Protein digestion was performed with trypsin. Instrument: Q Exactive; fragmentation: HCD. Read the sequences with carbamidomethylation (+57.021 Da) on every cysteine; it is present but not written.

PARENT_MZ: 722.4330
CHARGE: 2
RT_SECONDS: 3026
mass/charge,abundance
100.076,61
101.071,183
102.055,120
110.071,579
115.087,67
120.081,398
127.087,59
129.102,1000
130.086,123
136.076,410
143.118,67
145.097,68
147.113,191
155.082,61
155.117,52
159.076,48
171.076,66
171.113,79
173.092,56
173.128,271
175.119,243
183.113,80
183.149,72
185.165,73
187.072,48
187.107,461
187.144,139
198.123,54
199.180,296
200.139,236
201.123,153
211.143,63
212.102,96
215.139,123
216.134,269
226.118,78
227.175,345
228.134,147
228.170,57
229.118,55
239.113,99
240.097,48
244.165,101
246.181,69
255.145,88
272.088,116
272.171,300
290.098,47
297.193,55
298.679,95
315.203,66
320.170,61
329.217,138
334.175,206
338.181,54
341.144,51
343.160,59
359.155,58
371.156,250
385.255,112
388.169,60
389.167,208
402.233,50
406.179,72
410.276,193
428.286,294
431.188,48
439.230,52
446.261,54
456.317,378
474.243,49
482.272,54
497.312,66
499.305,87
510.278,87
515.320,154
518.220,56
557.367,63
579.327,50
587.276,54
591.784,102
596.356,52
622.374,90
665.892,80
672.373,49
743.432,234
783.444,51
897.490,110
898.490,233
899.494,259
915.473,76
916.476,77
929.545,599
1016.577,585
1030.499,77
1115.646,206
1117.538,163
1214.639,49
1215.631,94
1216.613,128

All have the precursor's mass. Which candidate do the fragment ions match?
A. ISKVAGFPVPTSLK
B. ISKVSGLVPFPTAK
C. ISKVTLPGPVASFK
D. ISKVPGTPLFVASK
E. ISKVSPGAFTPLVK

Option E. A count of matched b and y ions gives 8 for A, 10 for B, 8 for C, 8 for D and 13 for E.

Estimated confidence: firm
Fragment annotation:
* 120.08 = imm(F)
* 129.10 = y1-H2O
* 130.09 = y1-NH3
* 147.11 = y1
* 173.13 = a2
* 183.11 = b2-H2O
* 201.12 = b2
* 226.12 = internal-PGA
* 228.17 = y2-H2O
* 246.18 = y2
* 297.19 = internal-SKV-H2O
* 315.20 = internal-SKV
* 329.22 = b3
* 402.23 = internal-SKVS
* 410.28 = b4-H2O
* 428.29 = b4
* 456.32 = y4
* 497.31 = b5-H2O
* 515.32 = b5
* 557.37 = y5
* 622.37 = y12^2
* 665.89 = y13^2
* 929.55 = y9
* 1016.58 = y10
* 1115.65 = y11